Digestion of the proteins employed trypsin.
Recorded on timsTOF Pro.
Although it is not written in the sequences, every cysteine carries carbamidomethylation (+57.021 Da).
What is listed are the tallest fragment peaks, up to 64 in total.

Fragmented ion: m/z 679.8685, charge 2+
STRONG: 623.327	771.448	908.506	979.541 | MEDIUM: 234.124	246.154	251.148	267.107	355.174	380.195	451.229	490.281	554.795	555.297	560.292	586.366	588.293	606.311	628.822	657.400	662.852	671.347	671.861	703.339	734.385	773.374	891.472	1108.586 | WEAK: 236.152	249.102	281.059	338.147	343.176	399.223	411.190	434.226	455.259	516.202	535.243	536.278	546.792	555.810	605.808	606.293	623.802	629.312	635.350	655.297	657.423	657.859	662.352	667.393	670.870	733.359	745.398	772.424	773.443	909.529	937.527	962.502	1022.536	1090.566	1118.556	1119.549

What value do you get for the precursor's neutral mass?
1357.722 Da, which is the difference m/z − 1.00728 multiplied by 2.

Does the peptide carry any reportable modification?
None.

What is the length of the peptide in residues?
Number of residues: 12.

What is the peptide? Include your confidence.
- LHEAHNALLNAR | almost certain, 99%

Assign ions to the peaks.
y11²⁺ (623.327); y9 (979.541); y8 (908.506); y7 (771.448); y10 (1108.586); y6 (657.400); a5 (560.292); y5 (586.366); b4 (451.229); b3 (380.195); b7 (773.374); b2 (251.148); b5 (588.293); internal HE (267.107); p-NH3²⁺ (671.347); y10²⁺ (554.795); y2 (246.154); y8-NH3 (891.472); y9²⁺ (490.281); y3-NH3 (343.176); internal HEA (338.147); y9-NH3 (962.502); y10-H2O (1090.566); p-H2O²⁺ (670.870)

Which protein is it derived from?
Tetratricopeptide repeat protein 21A/21B fourth ARM domain-containing protein (IZO911_LOCUS29819, A0A814XZI7, Adineta steineri), residues 744 to 755 (not unique: other genes encoding it, 4).